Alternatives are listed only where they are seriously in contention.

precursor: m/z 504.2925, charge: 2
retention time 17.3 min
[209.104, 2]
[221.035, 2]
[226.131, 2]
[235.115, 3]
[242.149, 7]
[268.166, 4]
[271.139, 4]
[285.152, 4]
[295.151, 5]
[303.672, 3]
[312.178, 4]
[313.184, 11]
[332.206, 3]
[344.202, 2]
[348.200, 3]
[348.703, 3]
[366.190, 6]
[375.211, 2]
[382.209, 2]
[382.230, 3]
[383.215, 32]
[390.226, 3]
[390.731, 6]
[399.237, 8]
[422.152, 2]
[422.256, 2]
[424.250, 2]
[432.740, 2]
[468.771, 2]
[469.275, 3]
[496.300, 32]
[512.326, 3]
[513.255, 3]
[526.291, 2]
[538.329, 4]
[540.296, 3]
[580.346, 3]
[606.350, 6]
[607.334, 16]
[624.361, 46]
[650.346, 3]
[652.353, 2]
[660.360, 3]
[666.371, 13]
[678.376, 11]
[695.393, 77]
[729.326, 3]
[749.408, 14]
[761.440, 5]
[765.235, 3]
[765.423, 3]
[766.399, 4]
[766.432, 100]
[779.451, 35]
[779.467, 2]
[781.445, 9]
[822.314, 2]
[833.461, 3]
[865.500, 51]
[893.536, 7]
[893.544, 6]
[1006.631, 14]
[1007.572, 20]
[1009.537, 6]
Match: AAVAAQIAHR, 0.99
PTMs: none; Precursor mass error: +3.2 ppm; Bond coverage: 9 of 9; Precursor neutral mass: 1006.570 Da
Interpreted peaks: 209.10 int AH, 242.15 b3, 271.14 int AAQ, 295.15 y2-NH3, 312.18 y2, 313.18 b4, 348.20 y6++, 366.19 y3-NH3, 383.22 y3, 468.77 y9++, 496.30 y4, 607.33 y5-NH3, 624.36 y5, 695.39 y6, 749.41 y7-NH3, 766.43 y7, 833.46 b9, 865.50 y8, 1007.57 p

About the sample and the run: Species: Caulobacter vibrioides NA1000. Sample details: strain: NA1000; material: whole cells. Digestion enzyme: trypsin. MS/MS acquired on timsTOF Pro.